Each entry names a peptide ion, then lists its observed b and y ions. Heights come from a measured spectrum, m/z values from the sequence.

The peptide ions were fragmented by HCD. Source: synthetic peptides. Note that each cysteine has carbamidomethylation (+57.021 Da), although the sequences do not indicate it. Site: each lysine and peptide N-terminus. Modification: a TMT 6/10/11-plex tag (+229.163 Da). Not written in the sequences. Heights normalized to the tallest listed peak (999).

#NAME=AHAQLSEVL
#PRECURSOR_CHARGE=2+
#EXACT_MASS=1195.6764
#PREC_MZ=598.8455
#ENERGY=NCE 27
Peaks
(132.102,10) <y(1)> / (231.170,70) <y(2)> / (319.185,110) <b(4)++> / (375.727,170) <b(5)++> / (419.243,120) <b(6)++> / (438.266,20) <b(2)> / (447.245,10) <y(4)> / (483.764,999) <b(7)++> /
(509.303,30) <b(3)> / (533.298,430) <b(8)++> / (637.362,60) <b(4)> / (750.446,70) <b(5)> / (837.478,30) <b(6)> / (966.521,70) <b(7)>
$$$$

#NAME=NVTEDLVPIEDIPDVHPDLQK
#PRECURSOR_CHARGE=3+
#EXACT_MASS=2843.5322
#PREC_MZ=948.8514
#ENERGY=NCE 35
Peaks
(344.213,100) <b(1)> / (376.276,150) <y(1)> / (415.253,40) <y(5)++> / (443.282,90) <b(2)> / (483.782,70) <y(6)++> / (504.334,90) <y(2)> / (533.316,30) <y(7)++> / (544.329,70) <b(3)> /
(617.418,250) <y(3)> / (639.356,130) <y(9)++> / (673.372,80) <b(4)> / (695.898,40) <y(10)++> / (732.445,90) <y(4)> / (788.399,629) <b(5)> / (829.498,999) <y(5)> / (874.475,20) <y(13)++> /
(901.483,659) <b(6)> / (923.001,20) <y(14)++> / (966.557,100) <y(6)> / (972.536,70) <y(15)++> / (1000.551,889) <b(7)> / (1065.625,70) <y(7)> / (1097.604,10) <b(8)> / (1180.652,40) <y(8)> /
(1210.688,30) <b(9)> / (1277.705,240) <y(9)> / (1339.731,10) <b(10)> / (1390.789,20) <y(10)> / (1454.758,120) <b(11)> / (1505.816,10) <y(11)> / (1567.842,40) <b(12)> / (1779.921,10) <b(14)> /
(1844.996,20) <y(14)>
$$$$

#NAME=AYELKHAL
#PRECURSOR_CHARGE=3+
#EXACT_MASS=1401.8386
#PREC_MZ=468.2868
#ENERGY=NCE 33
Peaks
(132.102,30) <y(1)> / (203.139,30) <y(2)> / (301.207,20) <b(1)> / (340.198,50) <y(3)> / (349.232,10) <y(4)++> / (464.271,30) <b(2)> / (532.331,999) <b(5)++> / (593.313,90) <b(3)> /
(600.861,110) <b(6)++> / (697.456,10) <y(4)> / (706.397,20) <b(4)>
$$$$

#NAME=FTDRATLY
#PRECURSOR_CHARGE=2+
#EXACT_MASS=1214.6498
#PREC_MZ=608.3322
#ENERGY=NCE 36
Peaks
(182.081,170) <y(1)> / (295.165,110) <y(2)> / (375.211,340) <b(4)++> / (377.239,260) <b(1)> / (461.253,150) <b(6)++> / (478.286,240) <b(2)> / (517.795,240) <b(7)++> / (593.313,919) <b(3)> /
(623.351,999) <y(5)> / (738.378,400) <y(6)> / (839.426,380) <y(7)>
$$$$

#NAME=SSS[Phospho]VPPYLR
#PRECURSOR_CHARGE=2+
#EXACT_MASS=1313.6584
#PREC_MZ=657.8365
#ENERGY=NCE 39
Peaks
(175.119,999) <y(1)> / (288.203,130) <y(2)> / (317.202,370) <b(1)> / (404.234,170) <b(2)> / (451.266,20) <y(3)> / (548.319,100) <y(4)> / (571.233,20) <b(3)> / (645.372,719) <y(5)> /
(670.301,50) <b(4)> / (744.440,180) <y(6)>
$$$$

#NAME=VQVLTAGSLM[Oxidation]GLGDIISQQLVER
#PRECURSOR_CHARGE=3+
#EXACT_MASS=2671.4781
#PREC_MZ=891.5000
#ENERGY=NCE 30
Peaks
(175.119,240) <y(1)> / (304.162,330) <y(2)> / (329.239,60) <b(1)> / (403.230,270) <y(3)> / (457.297,80) <b(2)> / (516.314,160) <y(4)> / (556.366,220) <b(3)> / (629.344,30) <y(11)++> /
(644.373,220) <y(5)> / (669.450,410) <b(4)> / (770.497,350) <b(5)> / (772.431,210) <y(6)> / (841.534,360) <b(6)> / (859.463,999) <y(7)> / (898.556,280) <b(7)> / (972.547,889) <y(8)> /
(985.588,460) <b(8)> / (1085.631,290) <y(9)> / (1098.672,310) <b(9)> / (1200.658,270) <y(10)> / (1245.707,220) <b(10)> / (1257.680,939) <y(11)> / (1302.729,100) <b(11)> / (1370.764,100) <y(12)> /
(1415.813,60) <b(12)> / (1427.785,250) <y(13)> / (1574.821,70) <y(14)> / (1587.861,60) <b(14)> / (1700.945,30) <b(15)>
$$$$

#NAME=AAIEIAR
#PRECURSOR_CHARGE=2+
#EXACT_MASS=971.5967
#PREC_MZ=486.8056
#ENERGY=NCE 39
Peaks
(175.119,729) <y(1)> / (246.156,50) <y(2)> / (301.207,160) <b(1)> / (359.240,270) <y(3)> / (372.244,280) <b(2)> / (485.328,350) <b(3)> / (488.283,70) <y(4)> / (601.367,80) <y(5)> /
(614.371,999) <b(4)> / (672.404,130) <y(6)> / (727.455,270) <b(5)> / (798.492,120) <b(6)>
$$$$

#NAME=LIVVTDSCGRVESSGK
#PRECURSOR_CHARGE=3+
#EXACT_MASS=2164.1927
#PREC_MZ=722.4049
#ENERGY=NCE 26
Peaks
(343.254,220) <b(1)> / (376.276,60) <y(1)> / (433.297,40) <y(2)> / (456.338,140) <b(2)> / (520.329,40) <y(3)> / (524.801,20) <y(8)++> / (555.407,100) <b(3)> / (607.361,130) <y(4)> /
(648.332,999) <y(10)++> / (654.475,70) <b(4)> / (665.871,90) <b(10)++> / (705.846,50) <y(11)++> / (736.404,60) <y(5)> / (755.523,30) <b(5)> / (756.370,120) <y(12)++> / (779.927,120) <b(12)++> /
(805.904,140) <y(13)++> / (823.443,20) <b(13)++> / (835.472,60) <y(6)> / (855.438,220) <y(14)++> / (870.550,310) <b(6)> / (895.469,20) <b(15)++> / (911.980,250) <y(15)++> / (957.582,20) <b(7)>
$$$$

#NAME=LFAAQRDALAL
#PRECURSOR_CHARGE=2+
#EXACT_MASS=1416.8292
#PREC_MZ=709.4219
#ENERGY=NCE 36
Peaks
(132.102,100) <y(1)> / (203.139,180) <y(2)> / (343.254,759) <b(1)> / (458.782,170) <b(6)++> / (490.323,400) <b(2)> / (516.295,999) <b(7)++> / (551.814,370) <b(8)++> / (561.360,420) <b(3)> /
(608.356,799) <b(9)++> / (632.397,450) <b(4)> / (643.875,639) <b(10)++> / (658.388,40) <y(6)> / (760.456,280) <b(5)> / (786.447,70) <y(7)> / (857.484,170) <y(8)> / (928.521,320) <y(9)> /
(1031.583,40) <b(7)> / (1075.589,789) <y(10)> / (1215.705,40) <b(9)>
$$$$

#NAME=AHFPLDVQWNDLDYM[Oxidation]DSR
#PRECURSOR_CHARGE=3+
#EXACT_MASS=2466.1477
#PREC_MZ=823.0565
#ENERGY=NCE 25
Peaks
(175.119,30) <y(1)> / (262.151,150) <y(2)> / (293.171,50) <b(3)++> / (301.207,20) <b(1)> / (341.697,70) <b(4)++> / (377.178,40) <y(3)> / (398.239,110) <b(5)++> / (438.266,130) <b(2)> /
(455.753,999) <b(6)++> / (505.287,420) <b(7)++> / (524.213,50) <y(4)> / (569.316,839) <b(8)++> / (585.335,400) <b(3)> / (662.356,190) <b(9)++> / (665.772,60) <y(10)++> / (682.387,10) <b(4)> /
(687.277,160) <y(5)> / (719.377,110) <b(10)++> / (729.801,30) <y(11)++> / (776.891,250) <b(11)++> / (795.471,60) <b(5)> / (802.304,220) <y(6)> / (890.946,80) <b(13)++> / (910.498,200) <b(6)> /
(915.388,160) <y(7)> / (941.917,40) <y(15)++> / (972.478,10) <b(14)++> / (1009.567,240) <b(7)> / (1015.452,20) <y(16)++> / (1030.415,220) <y(8)> / (1045.996,10) <b(15)++> / (1103.509,20) <b(16)++> /
(1137.625,210) <b(8)> / (1144.458,360) <y(9)> / (1323.705,20) <b(9)> / (1330.537,330) <y(10)> / (1458.595,80) <y(11)> / (1557.664,20) <y(12)> / (1672.691,20) <y(13)>
$$$$

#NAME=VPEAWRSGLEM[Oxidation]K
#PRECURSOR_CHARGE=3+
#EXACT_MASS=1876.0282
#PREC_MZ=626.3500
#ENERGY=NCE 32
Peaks
(329.239,105) <b(1)> / (376.276,15) <y(1)> / (484.779,17) <b(6)++> / (523.311,9) <y(2)> / (528.295,3) <b(7)++> / (555.334,23) <b(3)> / (556.806,2) <b(8)++> / (613.348,3) <b(9)++> /
(626.339,999) <y(8)++> / (652.354,8) <y(3)> / (661.858,23) <y(9)++> / (677.869,17) <b(10)++> / (726.379,3) <y(10)++> / (751.387,2) <b(11)++> / (765.438,2) <y(4)> / (774.906,112) <y(11)++> /
(812.450,8) <b(5)> / (822.459,5) <y(5)> / (909.491,8) <y(6)>
$$$$